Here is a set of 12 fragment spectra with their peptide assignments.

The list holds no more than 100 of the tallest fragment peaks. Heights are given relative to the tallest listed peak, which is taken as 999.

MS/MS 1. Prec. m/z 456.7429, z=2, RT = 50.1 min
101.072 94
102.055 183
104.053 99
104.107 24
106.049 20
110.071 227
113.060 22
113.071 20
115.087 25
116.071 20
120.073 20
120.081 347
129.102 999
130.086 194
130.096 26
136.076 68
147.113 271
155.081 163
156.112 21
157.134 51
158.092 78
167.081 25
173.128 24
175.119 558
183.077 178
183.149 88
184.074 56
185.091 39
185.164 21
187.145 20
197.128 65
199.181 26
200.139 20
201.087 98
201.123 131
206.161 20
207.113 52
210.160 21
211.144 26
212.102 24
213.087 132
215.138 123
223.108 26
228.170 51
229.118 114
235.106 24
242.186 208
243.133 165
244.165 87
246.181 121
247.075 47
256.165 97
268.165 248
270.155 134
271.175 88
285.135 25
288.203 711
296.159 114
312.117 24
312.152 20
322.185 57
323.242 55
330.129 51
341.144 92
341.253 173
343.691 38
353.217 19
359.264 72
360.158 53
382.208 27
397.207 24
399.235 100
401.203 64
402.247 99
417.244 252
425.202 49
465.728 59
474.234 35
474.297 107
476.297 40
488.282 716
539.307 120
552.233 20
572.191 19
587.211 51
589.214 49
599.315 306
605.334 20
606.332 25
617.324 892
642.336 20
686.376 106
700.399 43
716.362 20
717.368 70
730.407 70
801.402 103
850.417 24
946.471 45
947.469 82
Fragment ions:
ion	m/z
y1	175.119
y2	288.203
y3	417.244
y4	488.282
y5	617.324
y6	730.407
b2	183.077
b3	296.159
b4	425.202
y1-17	158.092
y2-17	271.175
y3-18	399.235
y5-18	599.315
a2	155.081
a3	268.165
a4	397.207
int(EA)	201.087
int(IE-28)	215.138
int(IE)	243.133
int(EAE-18)	312.117
int(EAE)	330.129
immonium Q	101.072
immonium E	102.055
Peptide matches: {"(-17.03)-QAIEAEIR": "confident"}
Mods: cyclisation to pyroglutamate on the N-terminus
Precursor mass error: +0.0 ppm
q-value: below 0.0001

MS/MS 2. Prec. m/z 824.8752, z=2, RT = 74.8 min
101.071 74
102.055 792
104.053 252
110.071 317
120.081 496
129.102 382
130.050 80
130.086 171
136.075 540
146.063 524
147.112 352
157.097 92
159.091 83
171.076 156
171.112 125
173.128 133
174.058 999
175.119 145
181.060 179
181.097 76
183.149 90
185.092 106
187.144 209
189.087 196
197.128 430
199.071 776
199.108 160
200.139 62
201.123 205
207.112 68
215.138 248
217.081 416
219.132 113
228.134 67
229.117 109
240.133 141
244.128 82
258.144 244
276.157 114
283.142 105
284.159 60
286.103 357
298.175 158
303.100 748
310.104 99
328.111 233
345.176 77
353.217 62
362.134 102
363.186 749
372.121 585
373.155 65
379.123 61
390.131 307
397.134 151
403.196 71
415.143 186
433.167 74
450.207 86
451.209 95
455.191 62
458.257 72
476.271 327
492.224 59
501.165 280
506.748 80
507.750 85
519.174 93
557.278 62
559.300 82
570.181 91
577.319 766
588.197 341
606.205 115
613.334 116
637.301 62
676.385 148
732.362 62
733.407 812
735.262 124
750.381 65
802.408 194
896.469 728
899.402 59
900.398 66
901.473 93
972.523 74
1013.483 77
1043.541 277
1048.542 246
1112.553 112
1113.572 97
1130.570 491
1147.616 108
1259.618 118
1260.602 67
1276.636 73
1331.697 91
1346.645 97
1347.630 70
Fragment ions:
ion	m/z
y1	147.112
y2	276.157
y3	363.186
y4	476.271
y5	577.319
y6	676.385
y7	733.407
y8	896.469
y9	1043.541
y10	1130.570
y11	1259.618
y12	1346.645
b1	174.058
b2	303.100
b3	390.131
b4	519.174
b5	606.205
y1-18	129.102
y1-17	130.086
y2-18	258.144
y3-18	345.176
y4-18	458.257
y10-18	1112.553
y10-17(2+)	557.278
b3-18	372.121
b4-18	501.165
b5-18	588.197
b6-18	735.262
a1	146.063
a3	362.134
int(GV)	157.097
int(VT-28)	173.128
int(TL-28)	187.144
int(ES-28)	189.087
int(TL-18)	197.128
int(ES-18)	199.071
int(VT)	201.123
int(TL)	215.138
int(ES)	217.081
int(SFYG)	455.191
immonium E	102.055
immonium M	104.053
immonium F	120.081
immonium Y	136.075
Peptide matches: {"(+42.01)-MESESFYGVTLSEK": "confident"}
Mods: acetylation on the N-terminus
Precursor mass error: +1.2 ppm
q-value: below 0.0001

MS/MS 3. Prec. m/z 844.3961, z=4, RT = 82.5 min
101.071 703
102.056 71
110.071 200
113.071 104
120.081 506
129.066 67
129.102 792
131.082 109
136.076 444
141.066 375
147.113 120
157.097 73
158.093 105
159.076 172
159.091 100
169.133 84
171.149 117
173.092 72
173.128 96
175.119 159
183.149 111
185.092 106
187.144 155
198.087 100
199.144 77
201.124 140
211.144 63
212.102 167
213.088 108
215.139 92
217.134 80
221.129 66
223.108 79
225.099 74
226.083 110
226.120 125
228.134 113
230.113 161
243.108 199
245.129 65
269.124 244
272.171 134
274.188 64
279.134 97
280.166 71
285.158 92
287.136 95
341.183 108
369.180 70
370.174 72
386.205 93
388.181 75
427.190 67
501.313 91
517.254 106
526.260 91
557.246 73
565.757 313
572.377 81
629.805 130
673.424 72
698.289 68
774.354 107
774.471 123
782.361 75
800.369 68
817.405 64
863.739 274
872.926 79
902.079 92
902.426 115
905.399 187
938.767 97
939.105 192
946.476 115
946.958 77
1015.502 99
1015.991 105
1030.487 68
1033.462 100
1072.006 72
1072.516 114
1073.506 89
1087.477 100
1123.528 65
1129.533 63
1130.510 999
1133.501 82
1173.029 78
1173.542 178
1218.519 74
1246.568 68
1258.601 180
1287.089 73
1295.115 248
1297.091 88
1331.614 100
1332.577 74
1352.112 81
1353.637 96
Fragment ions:
ion	m/z
y1	175.119
y2	272.171
y4	517.254
y6	774.354
y7	905.399
y8	1033.462
y9	1130.510
y9(2+)	565.757
y10	1258.601
y10(2+)	629.805
y14(2+)	872.926
y15(2+)	946.476
y17(2+)	1072.006
y18(2+)	1129.533
y19(2+)	1173.029
y19(3+)	782.361
y20(2+)	1246.568
y21(2+)	1295.115
y21(3+)	863.739
y22(2+)	1352.112
b2	159.076
b3	287.136
b4	388.181
b10	1030.487
y1-17	158.093
y9-17(2+)	557.246
b2-18	141.066
b3-18	269.124
b4-18	370.174
b5-18	427.190
b6-18	526.260
a2	131.082
int(GV-28)	129.102
int(GV)	157.097
int(NP)	212.102
int(PF-28)	217.134
int(PQ)	226.120
int(VQ)	228.134
int(TQ)	230.113
int(QN)	243.108
int(PF)	245.129
int(QTGV)	386.205
int(PFSDNH)	698.289
immonium Q	101.071
immonium E	102.056
immonium H	110.071
immonium F	120.081
y17(2+) iso1	1072.516
Peptide matches: {"GTQTGVQNPFSDNHFLEMIKPQMQEMNPR": "confident"}
Mods: none
Precursor mass error: -2.6 ppm
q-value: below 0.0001

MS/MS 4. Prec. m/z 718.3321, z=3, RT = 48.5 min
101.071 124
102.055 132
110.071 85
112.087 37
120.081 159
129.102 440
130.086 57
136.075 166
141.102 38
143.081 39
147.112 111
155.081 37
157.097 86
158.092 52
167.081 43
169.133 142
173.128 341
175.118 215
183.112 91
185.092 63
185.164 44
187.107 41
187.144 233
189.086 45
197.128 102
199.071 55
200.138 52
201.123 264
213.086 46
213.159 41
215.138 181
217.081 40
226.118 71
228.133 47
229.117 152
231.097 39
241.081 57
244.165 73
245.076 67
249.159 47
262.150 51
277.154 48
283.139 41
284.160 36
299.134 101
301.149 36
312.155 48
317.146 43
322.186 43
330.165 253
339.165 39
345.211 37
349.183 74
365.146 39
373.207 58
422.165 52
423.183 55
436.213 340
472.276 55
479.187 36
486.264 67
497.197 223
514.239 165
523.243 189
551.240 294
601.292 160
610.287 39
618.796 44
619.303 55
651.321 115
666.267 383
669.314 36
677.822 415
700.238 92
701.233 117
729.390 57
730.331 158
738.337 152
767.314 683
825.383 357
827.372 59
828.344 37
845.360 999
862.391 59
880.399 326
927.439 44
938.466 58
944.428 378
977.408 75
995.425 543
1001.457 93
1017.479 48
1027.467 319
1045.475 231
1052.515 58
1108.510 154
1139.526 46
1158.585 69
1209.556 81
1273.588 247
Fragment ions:
ion	m/z
y1	175.118
y2	262.150
y3	349.183
y4	436.213
y5	551.240
y6	666.267
y7	767.314
y8	880.399
y9	995.425
y10	1108.510
y11	1209.556
b4	486.264
b5	601.292
b5(2+)	301.149
b6	730.331
b7	845.360
b7(2+)	423.183
b8	944.428
b9	1045.475
b9(2+)	523.243
b11	1273.588
y1-17	158.092
y8-18	862.391
y9-18	977.408
b2-17(2+)	120.081
b9-18	1027.467
b9-18(2+)	514.239
a9	1017.479
int(VT-28)	173.128
int(VT-18)	183.112
int(TL-28)	187.144
int(TD-28)	189.086
int(TL-18)	197.128
int(TD-18)	199.071
int(VT)	201.123
int(TE-18)	213.086
int(TL)	215.138
int(TD)	217.081
int(LD)	229.117
int(TE)	231.097
int(ED)	245.076
int(VTE-18)	312.155
int(VTE)	330.165
immonium E	102.055
immonium R-17	112.087
Peptide matches: {"RVTEDEDVTLDLTDDSSSR": "confident"}
Mods: none
Precursor mass error: -1.1 ppm
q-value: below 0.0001

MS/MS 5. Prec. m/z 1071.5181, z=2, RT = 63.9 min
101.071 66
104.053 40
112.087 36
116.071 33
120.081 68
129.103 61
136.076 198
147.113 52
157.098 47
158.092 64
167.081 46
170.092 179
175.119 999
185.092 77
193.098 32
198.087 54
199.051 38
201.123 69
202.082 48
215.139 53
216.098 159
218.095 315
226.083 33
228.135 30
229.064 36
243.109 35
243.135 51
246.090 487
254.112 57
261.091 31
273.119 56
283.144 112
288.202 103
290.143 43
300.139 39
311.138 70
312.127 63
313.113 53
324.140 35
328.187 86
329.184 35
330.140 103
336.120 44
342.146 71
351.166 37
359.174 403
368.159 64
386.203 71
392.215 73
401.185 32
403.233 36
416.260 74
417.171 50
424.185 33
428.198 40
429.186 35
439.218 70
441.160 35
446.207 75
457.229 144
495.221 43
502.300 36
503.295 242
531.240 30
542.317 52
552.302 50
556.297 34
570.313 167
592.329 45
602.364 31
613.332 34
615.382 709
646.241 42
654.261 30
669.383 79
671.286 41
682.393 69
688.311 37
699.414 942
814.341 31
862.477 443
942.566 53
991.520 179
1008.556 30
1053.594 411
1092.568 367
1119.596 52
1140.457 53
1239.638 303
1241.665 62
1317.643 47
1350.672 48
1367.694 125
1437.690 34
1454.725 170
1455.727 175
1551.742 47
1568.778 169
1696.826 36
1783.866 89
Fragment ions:
ion	m/z
y1	175.119
y2	288.202
y3	416.260
y4	503.295
y5	602.364
y6	699.414
y7	862.477
y8	991.520
y9	1092.568
y10	1239.638
y11	1367.694
y12	1454.725
y13	1568.778
y14	1696.826
y15	1783.866
b2	246.090
b3	359.174
b4	446.207
b6	688.311
y1-17	158.092
y6-17	682.393
y11-17	1350.672
y12-17	1437.690
y13-17	1551.742
b2-17	229.064
b3-17	342.146
b4-18	428.198
b6-17	671.286
a2	218.095
int(SQ-18)	198.087
int(LS)	201.123
int(NS)	202.082
int(SQ)	216.098
int(QN)	243.109
int(LSQ)	329.184
int(SQN)	330.140
int(SQNS)	417.171
immonium Q	101.071
immonium M	104.053
immonium R-17	112.087
immonium F	120.081
immonium Y	136.076
y12 iso1	1455.727
Peptide matches: {"NMLSQNSQFTEYPVSQLR": "confident"}
Mods: none
Precursor mass error: +0.2 ppm
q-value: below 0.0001

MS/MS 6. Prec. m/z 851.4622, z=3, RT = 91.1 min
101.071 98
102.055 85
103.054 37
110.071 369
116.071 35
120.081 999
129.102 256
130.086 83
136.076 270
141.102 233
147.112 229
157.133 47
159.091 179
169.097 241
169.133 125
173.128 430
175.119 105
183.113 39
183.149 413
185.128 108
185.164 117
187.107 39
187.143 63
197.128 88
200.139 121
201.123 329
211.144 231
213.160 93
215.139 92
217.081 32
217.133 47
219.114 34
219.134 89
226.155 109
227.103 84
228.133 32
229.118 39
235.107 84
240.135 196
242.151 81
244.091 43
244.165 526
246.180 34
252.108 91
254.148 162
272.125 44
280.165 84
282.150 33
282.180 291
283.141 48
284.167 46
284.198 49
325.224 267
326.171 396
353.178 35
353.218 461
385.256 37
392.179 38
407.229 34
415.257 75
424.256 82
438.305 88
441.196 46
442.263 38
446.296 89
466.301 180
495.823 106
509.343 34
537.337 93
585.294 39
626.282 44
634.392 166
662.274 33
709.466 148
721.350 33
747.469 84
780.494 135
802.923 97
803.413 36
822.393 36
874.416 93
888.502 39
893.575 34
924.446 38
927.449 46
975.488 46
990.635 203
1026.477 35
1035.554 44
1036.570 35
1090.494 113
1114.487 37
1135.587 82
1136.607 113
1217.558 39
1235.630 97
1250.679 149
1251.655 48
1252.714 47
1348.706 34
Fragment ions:
ion	m/z
y1	147.112
y2	244.165
y7	709.466
y8	780.494
y9	893.575
y10	990.635
y10(2+)	495.823
y12	1252.714
b2	213.160
b3	284.198
b8	874.416
b9	975.488
b10	1090.494
y1-18	129.102
y1-17	130.086
y2-18	226.155
a2	185.164
int(APA)	240.135
int(PIA)	282.180
int(DPI)	326.171
int(IAPA)	353.218
int(DPID)	441.196
int(PALAI)	466.301
immonium Q	101.071
immonium E	102.055
immonium F	120.081
Peptide matches: {"IVAFQDAETDPIDFPIAPALAIPK": "confident"}
Mods: none
Precursor mass error: +2.9 ppm
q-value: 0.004

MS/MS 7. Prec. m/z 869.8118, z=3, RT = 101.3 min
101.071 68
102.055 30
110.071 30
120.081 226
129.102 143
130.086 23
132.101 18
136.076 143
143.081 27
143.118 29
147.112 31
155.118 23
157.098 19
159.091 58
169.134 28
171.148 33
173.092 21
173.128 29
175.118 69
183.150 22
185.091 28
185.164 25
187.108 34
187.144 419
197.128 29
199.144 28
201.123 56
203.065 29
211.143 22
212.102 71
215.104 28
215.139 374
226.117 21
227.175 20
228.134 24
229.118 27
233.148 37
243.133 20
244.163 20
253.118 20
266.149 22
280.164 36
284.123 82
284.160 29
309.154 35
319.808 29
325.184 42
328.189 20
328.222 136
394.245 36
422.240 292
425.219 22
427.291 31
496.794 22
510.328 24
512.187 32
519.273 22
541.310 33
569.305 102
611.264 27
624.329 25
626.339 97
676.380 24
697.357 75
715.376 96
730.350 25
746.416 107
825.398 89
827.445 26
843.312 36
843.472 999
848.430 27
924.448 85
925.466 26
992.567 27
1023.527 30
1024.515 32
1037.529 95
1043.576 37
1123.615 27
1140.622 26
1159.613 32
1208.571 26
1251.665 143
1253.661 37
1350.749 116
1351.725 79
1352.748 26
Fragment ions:
ion	m/z
y1	147.112
y3	422.240
y5(2+)	325.184
y6	746.416
y7	843.472
y9	1043.576
b2	215.139
b3	328.222
b4	427.291
b9	992.567
b9(2+)	496.794
b10	1123.615
b11	1251.665
b11(2+)	626.339
b12	1350.749
y1-18	129.102
y1-17	130.086
y16-18(2+)	925.466
b2-18	197.128
b5-18	510.328
a2	187.144
int(VV-28)	171.148
int(VT-28)	173.128
int(LP-28)	183.150
int(VD-28)	187.108
int(VV)	199.144
int(VT)	201.123
int(DS)	203.065
int(LP)	211.143
int(PN)	212.102
int(VD)	215.104
int(II)	227.175
int(QV)	228.134
int(PPN)	309.154
int(HDMQ)	512.187
int(PPNLF)	569.305
immonium Q	101.071
immonium H	110.071
immonium F	120.081
Peptide matches: {"TIIVTIVHDMQVVDSLPPNLFQK": "confident"}
Mods: none
Precursor mass error: -0.2 ppm
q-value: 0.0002

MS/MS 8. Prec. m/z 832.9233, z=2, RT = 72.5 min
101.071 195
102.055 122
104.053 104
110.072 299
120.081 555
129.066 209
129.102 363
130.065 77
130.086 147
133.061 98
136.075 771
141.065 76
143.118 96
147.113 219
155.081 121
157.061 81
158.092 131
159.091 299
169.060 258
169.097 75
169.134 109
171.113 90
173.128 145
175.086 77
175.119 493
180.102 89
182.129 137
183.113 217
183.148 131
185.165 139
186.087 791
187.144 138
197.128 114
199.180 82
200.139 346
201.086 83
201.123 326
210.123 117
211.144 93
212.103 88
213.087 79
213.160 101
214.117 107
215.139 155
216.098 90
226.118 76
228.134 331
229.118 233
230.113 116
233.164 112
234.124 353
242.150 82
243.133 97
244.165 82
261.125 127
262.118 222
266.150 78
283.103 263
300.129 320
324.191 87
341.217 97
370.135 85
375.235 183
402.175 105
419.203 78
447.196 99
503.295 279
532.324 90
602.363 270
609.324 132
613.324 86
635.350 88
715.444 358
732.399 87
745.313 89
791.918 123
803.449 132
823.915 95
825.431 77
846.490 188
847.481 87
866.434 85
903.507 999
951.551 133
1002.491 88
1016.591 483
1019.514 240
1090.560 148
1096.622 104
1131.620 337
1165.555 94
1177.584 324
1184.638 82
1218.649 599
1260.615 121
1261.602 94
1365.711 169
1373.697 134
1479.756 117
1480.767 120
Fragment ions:
ion	m/z
y1	175.119
y3	375.235
y4	503.295
y5	602.363
y6	715.444
y7	846.490
y8	903.507
y9	1016.591
y10	1131.620
y11	1218.649
y12	1365.711
y13	1479.756
b2	186.087
b3	300.129
b4	447.196
b2-17	169.060
b3-17	283.103
b7-17	745.313
a2	158.092
a4	419.203
precursor-18(2+)	823.915
int(LVQ)	341.217
immonium Q	101.071
immonium M	104.053
immonium F	120.081
y13 iso1	1480.767
Peptide matches: {"GQNFSDLGMLVQTVR": "confident"}
Mods: none
Precursor mass error: -1.9 ppm
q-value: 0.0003

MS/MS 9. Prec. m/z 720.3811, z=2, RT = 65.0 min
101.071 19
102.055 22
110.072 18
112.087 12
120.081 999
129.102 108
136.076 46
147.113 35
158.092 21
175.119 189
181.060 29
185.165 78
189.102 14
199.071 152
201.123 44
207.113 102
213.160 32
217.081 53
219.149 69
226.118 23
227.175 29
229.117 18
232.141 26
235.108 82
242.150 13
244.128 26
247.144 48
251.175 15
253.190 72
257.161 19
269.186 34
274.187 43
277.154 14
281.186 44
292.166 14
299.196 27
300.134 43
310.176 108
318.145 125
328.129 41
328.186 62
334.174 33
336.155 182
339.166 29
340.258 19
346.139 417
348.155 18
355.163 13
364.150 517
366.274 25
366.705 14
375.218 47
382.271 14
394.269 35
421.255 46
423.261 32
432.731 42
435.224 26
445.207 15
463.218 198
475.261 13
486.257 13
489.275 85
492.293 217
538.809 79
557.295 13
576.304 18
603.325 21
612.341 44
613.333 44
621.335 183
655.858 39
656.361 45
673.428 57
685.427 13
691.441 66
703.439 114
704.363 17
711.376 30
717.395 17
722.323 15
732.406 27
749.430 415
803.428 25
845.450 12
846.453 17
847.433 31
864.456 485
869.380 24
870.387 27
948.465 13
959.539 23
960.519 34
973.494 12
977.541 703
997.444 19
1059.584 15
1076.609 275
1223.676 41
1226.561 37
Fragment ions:
ion	m/z
y1	175.119
y2	274.187
y3	421.255
y4	492.293
y5	621.335
y6	749.430
y6(2+)	375.218
y7	864.456
y7(2+)	432.731
y8	977.541
y8(2+)	489.275
y9	1076.609
y9(2+)	538.809
y10	1223.676
y10(2+)	612.341
y11(2+)	655.858
b2	217.081
b3	364.150
b4	463.218
b5	576.304
b8	948.465
y1-17	158.092
y2-17	257.161
y4-17	475.261
y5-18	603.325
y6-17	732.406
y6-17(2+)	366.705
y7-18	846.453
y7-17	847.433
y8-18	959.539
y8-17	960.519
y9-17	1059.584
b2-18	199.071
b3-18	346.139
b4-18	445.207
a1	102.055
a3	336.155
a4	435.224
precursor-18(2+)	711.376
int(VL-28)	185.165
int(LD-28)	201.123
int(SF-28)	207.113
int(VL)	213.160
int(FV-28)	219.149
int(LD)	229.117
int(SF)	235.108
int(DK)	244.128
int(FV)	247.144
int(VLD)	328.186
int(SFV)	334.174
int(EAF)	348.155
int(LDKE)	486.257
immonium R-17	112.087
immonium F	120.081
y11(2+) iso1	656.361
Peptide matches: {"(+42.01)-SSFVLDKEAFVR": "confident"}
Mods: acetylation on the N-terminus
Precursor mass error: +1.4 ppm
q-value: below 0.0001

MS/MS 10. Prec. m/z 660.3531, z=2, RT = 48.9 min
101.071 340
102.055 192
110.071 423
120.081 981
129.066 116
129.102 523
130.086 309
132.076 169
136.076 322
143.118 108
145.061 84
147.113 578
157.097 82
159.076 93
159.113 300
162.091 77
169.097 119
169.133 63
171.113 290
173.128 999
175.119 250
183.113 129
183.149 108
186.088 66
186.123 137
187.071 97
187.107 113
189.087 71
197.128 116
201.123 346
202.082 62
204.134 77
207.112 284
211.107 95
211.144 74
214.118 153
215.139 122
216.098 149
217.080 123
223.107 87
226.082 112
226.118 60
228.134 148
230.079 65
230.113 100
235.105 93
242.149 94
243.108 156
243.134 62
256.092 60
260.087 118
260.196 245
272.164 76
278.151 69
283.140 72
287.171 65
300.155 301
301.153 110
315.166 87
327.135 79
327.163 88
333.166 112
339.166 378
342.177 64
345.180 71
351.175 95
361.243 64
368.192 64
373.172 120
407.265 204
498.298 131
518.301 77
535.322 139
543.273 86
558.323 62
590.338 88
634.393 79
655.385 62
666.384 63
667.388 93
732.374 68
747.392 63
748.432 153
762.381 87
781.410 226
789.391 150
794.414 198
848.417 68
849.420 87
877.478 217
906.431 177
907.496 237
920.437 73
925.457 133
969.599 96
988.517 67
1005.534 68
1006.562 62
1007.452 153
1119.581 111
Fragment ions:
ion	m/z
y1	147.113
y2	260.196
y3	407.265
y4	535.322
y5	634.393
y6	748.432
y7	877.478
y8	1005.534
y9	1119.581
b2	201.123
b3	315.166
y1-18	129.102
y1-17	130.086
y4-17	518.301
y8-17	988.517
b2-18	183.113
a2	173.128
a3	287.171
int(NVQ)	342.177
immonium Q	101.071
immonium E	102.055
immonium F	120.081
Peptide matches: {"SLNQENVQFLK": "confident"}
Mods: none
Precursor mass error: +2.7 ppm
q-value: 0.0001

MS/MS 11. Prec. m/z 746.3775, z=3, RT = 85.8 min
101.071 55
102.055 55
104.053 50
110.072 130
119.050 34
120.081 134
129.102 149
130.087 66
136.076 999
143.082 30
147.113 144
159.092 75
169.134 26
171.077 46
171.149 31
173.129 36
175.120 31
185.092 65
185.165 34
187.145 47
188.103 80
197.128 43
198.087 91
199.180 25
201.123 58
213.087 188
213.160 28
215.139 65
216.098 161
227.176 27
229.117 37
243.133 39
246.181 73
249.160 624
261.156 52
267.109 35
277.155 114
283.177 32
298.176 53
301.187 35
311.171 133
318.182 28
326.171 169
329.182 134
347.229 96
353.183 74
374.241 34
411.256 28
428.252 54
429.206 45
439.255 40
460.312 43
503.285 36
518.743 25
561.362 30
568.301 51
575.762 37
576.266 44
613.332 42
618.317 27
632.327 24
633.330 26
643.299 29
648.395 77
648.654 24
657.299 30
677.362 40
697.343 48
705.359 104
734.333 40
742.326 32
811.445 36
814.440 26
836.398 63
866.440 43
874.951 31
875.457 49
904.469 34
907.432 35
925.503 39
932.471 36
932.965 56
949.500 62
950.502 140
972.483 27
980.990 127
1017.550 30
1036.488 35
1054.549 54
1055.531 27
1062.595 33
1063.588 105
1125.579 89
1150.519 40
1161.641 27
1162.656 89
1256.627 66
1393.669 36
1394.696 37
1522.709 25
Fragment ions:
ion	m/z
y1	147.113
y2	246.181
y3	347.229
y4	460.312
y5	561.362
y6	648.395
y7	811.445
y8	925.503
y9	1054.549
y10	1125.579
y11	1256.627
y12	1393.669
y12(2+)	697.343
y13	1522.709
y15(2+)	874.951
y16(2+)	932.471
y17(2+)	980.990
b2	277.155
y1-18	129.102
y1-17	130.087
y15-17(2+)	866.440
y17-17(2+)	972.483
a2	249.160
int(TV-28)	173.129
int(PD-28)	185.092
int(TL-28)	187.145
int(TL-18)	197.128
int(LL-28)	199.180
int(TV)	201.123
int(PD)	213.087
int(TL)	215.139
int(LL)	227.176
int(DL)	229.117
int(LE)	243.133
int(EH)	267.109
int(LPD)	326.171
int(LPDL)	439.255
int(PDLLE)	568.301
int(PDLLEH)	705.359
immonium E	102.055
immonium M	104.053
immonium H	110.072
immonium Y	136.076
y15(2+) iso1	875.457
y16(2+) iso1	932.965
Peptide matches: {"YLPDLLEHMAENYSTLTVK": "confident"}
Mods: none
Precursor mass error: +0.9 ppm
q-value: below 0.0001

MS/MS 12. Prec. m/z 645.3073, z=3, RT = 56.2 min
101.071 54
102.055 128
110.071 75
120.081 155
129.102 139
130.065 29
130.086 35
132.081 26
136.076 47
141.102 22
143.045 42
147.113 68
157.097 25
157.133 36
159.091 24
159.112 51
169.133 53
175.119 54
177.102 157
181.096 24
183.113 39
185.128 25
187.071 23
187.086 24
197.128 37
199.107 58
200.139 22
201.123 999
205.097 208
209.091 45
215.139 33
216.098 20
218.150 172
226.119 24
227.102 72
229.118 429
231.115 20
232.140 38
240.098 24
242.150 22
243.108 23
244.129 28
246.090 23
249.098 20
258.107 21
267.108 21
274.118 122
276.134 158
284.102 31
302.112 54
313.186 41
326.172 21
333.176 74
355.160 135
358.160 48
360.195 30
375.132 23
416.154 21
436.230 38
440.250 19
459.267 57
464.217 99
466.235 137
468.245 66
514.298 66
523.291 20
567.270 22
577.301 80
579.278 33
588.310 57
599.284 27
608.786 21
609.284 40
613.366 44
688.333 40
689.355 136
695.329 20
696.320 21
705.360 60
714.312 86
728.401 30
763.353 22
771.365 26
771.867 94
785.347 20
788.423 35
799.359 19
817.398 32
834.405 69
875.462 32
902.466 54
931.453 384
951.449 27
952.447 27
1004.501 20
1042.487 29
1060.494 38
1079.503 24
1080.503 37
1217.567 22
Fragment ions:
ion	m/z
y1	175.119
y2	232.140
y3	360.195
y4	459.267
y5	588.310
y6	689.355
y7	788.423
y8	902.466
b2	302.112
b3	416.154
b2-18	284.102
a2	274.118
immonium Q	101.071
immonium E	102.055
immonium W	159.091
Peptide matches: {"DWNMELDKNVTEVQGR": "fairly confident"}
Mods: none
Precursor mass error: +0.0 ppm
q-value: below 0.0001

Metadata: Species: Drosophila melanogaster. The protein sample was treated with trypsin for digestion. MS instrument: Q Exactive | fragmentation: HCD.